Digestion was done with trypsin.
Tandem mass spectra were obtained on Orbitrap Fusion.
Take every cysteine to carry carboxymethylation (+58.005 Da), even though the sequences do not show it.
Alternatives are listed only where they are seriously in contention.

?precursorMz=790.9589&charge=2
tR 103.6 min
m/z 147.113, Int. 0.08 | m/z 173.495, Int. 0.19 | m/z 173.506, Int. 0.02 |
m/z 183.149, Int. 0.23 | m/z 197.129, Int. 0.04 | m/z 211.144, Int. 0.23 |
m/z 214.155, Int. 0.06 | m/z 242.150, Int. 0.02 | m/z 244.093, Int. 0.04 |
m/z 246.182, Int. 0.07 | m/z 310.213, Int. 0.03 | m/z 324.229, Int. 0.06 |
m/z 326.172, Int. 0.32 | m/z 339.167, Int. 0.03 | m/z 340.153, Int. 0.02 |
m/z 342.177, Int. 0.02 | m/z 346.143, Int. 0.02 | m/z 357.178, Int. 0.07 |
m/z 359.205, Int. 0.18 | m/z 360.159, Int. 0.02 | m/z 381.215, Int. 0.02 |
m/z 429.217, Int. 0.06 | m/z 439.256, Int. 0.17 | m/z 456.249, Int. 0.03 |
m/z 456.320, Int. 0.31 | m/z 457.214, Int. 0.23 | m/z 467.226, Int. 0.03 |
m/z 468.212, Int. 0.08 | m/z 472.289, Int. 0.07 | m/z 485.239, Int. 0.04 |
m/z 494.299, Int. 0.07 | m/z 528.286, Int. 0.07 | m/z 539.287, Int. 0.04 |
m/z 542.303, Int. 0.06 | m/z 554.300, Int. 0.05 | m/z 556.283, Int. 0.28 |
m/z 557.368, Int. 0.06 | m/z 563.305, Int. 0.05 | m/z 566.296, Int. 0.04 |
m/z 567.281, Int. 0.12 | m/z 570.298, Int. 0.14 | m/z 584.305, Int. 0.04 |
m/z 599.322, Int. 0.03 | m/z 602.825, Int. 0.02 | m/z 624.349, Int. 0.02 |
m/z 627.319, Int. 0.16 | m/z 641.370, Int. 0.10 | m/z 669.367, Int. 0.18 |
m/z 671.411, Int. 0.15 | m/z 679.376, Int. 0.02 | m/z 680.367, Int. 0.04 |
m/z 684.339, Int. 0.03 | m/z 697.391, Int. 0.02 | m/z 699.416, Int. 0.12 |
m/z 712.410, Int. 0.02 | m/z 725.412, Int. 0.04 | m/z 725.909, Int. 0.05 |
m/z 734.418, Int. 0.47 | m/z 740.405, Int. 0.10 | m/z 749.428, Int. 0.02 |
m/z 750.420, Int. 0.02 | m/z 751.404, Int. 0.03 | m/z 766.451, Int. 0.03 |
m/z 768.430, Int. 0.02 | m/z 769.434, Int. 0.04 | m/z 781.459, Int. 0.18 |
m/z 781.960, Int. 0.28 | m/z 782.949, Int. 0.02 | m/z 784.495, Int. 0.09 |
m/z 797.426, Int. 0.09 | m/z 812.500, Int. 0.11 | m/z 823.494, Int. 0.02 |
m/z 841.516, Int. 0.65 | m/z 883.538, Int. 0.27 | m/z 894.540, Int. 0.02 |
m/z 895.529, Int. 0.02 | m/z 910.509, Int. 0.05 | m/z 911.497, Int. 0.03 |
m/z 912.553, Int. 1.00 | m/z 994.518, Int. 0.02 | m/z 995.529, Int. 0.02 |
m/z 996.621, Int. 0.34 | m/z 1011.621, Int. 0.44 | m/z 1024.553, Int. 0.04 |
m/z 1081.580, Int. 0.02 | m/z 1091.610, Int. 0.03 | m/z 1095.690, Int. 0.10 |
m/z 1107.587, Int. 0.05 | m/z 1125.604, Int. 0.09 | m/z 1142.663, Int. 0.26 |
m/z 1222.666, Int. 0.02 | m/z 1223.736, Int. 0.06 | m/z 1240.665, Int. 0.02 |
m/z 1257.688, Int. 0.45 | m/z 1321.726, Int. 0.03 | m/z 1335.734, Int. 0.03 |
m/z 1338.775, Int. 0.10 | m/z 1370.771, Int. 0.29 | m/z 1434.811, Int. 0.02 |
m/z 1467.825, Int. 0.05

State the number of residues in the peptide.
Length: 15 residues.

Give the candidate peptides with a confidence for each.
IPLDMVAGLNTPLVK [0.99]

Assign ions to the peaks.
147.11 → y1
183.15 → a2
211.14 → b2
246.18 → y2
310.21 → internal PLV
324.23 → b3
326.17 → internal PLD
346.14 → internal DMV
360.16 → internal LDM
439.26 → b4
456.32 → y4
457.21 → internal PLDM
542.30 → a5
556.28 → internal PLDMV
557.37 → y5
570.30 → b5
627.32 → internal PLDMVA
641.37 → a6
669.37 → b6
671.41 → y6
712.41 → a7
725.41 → y14-H2O²⁺
725.91 → y14-NH3²⁺
734.42 → y14²⁺
740.41 → b7
769.43 → a8
781.96 → parent-H2O²⁺
784.50 → y7
797.43 → b8
841.52 → y8
894.54 → y9-H2O
895.53 → y9-NH3
910.51 → b9
912.55 → y9
1011.62 → y10
1024.55 → b10
1107.59 → b11-H2O
1125.60 → b11
1142.66 → y11
1240.67 → y12-NH3
1257.69 → y12
1335.73 → b13
1370.77 → y13
1434.81 → b14
1467.83 → y14
Looks chimeric with: QLDQVIAINLLPSR [z=2] - b2 242.15, b3 357.18, y3 359.21, y4 472.29, b4 485.24, b5 584.31, b6 697.39, y6 699.42, b7 768.43, y7 812.50, y8 883.54, y9 996.62, y10 1095.69, y12 1338.78